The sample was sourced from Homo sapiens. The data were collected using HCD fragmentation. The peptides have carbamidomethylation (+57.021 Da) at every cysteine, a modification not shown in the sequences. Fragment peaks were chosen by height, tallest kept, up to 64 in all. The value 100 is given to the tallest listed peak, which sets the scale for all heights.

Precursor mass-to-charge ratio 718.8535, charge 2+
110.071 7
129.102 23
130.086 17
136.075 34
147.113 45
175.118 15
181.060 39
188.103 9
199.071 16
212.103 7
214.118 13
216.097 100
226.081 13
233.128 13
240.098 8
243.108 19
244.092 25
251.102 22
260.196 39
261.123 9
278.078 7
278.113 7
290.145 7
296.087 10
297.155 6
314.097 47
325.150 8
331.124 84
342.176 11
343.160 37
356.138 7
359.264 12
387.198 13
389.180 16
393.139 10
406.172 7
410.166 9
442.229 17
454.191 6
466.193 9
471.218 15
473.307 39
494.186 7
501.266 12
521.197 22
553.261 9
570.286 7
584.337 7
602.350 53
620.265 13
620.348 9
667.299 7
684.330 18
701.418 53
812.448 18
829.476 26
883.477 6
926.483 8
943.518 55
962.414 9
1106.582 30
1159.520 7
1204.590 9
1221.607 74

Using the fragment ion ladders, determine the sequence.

Precursor m/z 718.8535, charge 2+, neutral mass 1435.692 Da.

y series, read from the C-terminus, starting from water plus a proton (19.018):
y1 147.113: +128.095 = K
y2 260.196: +113.083 = L/I
y3 359.264: +99.068 = V
y4 473.307: +114.043 = N
y5 602.350: +129.043 = E
y6 701.418: +99.068 = V
y7 829.476: +128.058 = Q
y8 943.518: +114.042 = N
y9 1106.582: +163.064 = Y
y10 1221.607: +115.025 = D
From the last y ion to the intact peptide (MH+): 215.09 = a gap that may be N + T, or Q + S (this step gives no order)

Reading from the N-terminal end, the b series starts at a proton (1.007):
b2 216.097: +215.090 = a gap that may be N + T, or Q + S (this step gives no order)
b3 331.124: +115.027 = D
b4 494.186: +163.062 = Y

What the steps support is (215.090 Da)DYNQVENVLK; they leave the rest open. L = Leu or Ile.

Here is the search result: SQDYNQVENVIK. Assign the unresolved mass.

The gap of 215.090 is SQ, calculated 215.091.
The peptide's calculated mass is 1435.694 Da.

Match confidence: high
Explained peaks: 129.10 -> y1-H2O, 130.09 -> y1-NH3, 136.08 -> Y immonium, 147.11 -> y1, 188.10 -> a2, 199.07 -> b2-NH3, 214.12 -> NV internal, 216.10 -> b2, 243.11 -> NQ internal, 244.09 -> QD internal, 260.20 -> y2, 278.11 -> YN internal, 314.10 -> b3-NH3, 325.15 -> VEN-H2O internal, 331.12 -> b3, 342.18 -> NQV internal, 343.16 -> VEN internal, 359.26 -> y3, 393.14 -> DYN internal, 406.17 -> YNQ internal, 442.23 -> VENV internal, 466.19 -> a4, 471.22 -> NQVE internal, 473.31 -> y4, 494.19 -> b4, 521.20 -> QDYN internal, 584.34 -> y5-H2O, 602.35 -> y5, 701.42 -> y6, 812.45 -> y7-NH3, 829.48 -> y7, 926.48 -> y8-NH3, 943.52 -> y8, 1106.58 -> y9, 1204.59 -> y10-NH3, 1221.61 -> y10